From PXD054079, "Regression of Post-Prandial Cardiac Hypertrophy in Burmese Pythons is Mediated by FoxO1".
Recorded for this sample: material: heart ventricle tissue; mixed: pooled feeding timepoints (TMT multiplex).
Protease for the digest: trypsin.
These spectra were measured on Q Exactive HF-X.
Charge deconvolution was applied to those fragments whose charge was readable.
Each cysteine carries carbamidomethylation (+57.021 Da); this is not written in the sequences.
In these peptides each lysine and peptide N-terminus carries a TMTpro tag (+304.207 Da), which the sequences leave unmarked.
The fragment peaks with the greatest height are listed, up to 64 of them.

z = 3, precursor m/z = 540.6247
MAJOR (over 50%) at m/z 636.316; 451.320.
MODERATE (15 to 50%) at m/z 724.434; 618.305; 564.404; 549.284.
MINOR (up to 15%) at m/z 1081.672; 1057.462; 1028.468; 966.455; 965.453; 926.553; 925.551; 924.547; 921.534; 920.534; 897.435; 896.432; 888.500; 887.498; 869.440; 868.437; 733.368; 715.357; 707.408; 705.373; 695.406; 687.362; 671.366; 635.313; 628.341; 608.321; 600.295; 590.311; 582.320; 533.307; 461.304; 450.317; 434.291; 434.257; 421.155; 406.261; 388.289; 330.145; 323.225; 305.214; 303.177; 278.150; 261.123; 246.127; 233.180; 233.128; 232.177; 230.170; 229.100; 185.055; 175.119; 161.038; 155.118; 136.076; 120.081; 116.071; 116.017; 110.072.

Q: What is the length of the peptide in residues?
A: It contains 8 residues.

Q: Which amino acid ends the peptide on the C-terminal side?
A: K (lysine).

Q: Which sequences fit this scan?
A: EDSPYCIK
Est. probability: 99%
Next best: n/a

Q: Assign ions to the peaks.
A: 636.32 (b3), 451.32 (y1), 618.31 (b3-H2O), 564.40 (y2), 549.28 (b2), 724.43 (y3), 608.32 (a3), 434.26 (b1), 305.21 (tag ion), 896.43 (b5), 233.13 (internal PY-CO), 868.44 (a5), 733.37 (b4), 136.08 (immonium Y), 715.36 (b4-H2O), 261.12 (internal PY), 705.37 (a4), 421.16 (internal PYC), 887.50 (y4), 406.26 (a1), 434.29 (y1-NH3), 707.41 (y3-NH3)

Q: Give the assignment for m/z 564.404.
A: m/z 564.404 corresponds to y2, i.e. the last 2 residues (IK), charge 1+.